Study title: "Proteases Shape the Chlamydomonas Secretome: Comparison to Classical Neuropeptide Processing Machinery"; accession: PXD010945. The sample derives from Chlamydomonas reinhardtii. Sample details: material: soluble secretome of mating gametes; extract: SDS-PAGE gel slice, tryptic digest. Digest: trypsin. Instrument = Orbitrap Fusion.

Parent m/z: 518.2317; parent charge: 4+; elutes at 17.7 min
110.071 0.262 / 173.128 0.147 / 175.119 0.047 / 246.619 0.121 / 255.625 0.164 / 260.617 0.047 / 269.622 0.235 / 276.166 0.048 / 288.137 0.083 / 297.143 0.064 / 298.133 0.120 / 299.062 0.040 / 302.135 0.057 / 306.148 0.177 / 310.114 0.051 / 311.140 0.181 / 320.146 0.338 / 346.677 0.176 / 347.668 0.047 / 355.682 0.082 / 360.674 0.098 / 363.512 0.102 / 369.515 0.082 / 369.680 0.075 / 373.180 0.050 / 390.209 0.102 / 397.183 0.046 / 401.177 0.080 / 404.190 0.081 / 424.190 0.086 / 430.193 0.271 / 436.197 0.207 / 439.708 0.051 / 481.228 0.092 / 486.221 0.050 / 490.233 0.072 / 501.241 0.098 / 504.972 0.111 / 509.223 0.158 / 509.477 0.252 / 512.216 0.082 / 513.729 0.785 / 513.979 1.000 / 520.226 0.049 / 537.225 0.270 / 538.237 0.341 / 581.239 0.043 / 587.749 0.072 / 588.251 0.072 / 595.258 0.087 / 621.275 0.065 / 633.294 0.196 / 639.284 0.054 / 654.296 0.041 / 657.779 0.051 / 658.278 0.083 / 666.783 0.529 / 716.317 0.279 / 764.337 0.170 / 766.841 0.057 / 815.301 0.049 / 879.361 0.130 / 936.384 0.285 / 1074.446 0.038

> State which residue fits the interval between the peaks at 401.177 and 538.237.
The distance between the peaks is 137.060, which fits the residue mass of histidine (H), 137.059.

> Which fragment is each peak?
513.979 (prec-NH3(4+)), 513.729 (prec-H2O(4+)), 666.783 (y12(2+)), 538.237 (b4), 320.146 (b5(2+)), 936.384 (y8), 716.317 (y13(2+)), 537.225 (y9(2+)), 110.071 (imm H), 269.622 (b4(2+)), 436.197 (b12(3+)), 633.294 (y5), 311.140 (b5-H2O(2+)), 764.337 (y6), 879.361 (y7), 390.209 (y3), 501.241 (y4-NH3), 360.674 (b6-H2O(2+)), 404.190 (b7-H2O(2+)), 401.177 (b3), 369.680 (b6(2+)), 587.749 (y10(2+)), 588.251 (y10(2+)+i), 490.233 (b9-H2O(2+)), 621.275 (b5-H2O), 766.841 (y14(2+)), 639.284 (b5), 439.708 (b8-H2O(2+)), 310.114 (int HGD), 657.779 (y12-H2O(2+)), 373.180 (a3), 520.226 (b4-H2O), 276.166 (y2), 175.119 (y1), 260.617 (b4-H2O(2+)), 397.183 (int SATH)

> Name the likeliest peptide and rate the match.
ERDHTVSATHGDMDQNTR
Confidence: firm

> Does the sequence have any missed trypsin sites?
The sequence shows 1: after R2.

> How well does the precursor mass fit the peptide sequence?
Compared with the calculated m/z (518.2318), the error amounts to -0.2 ppm.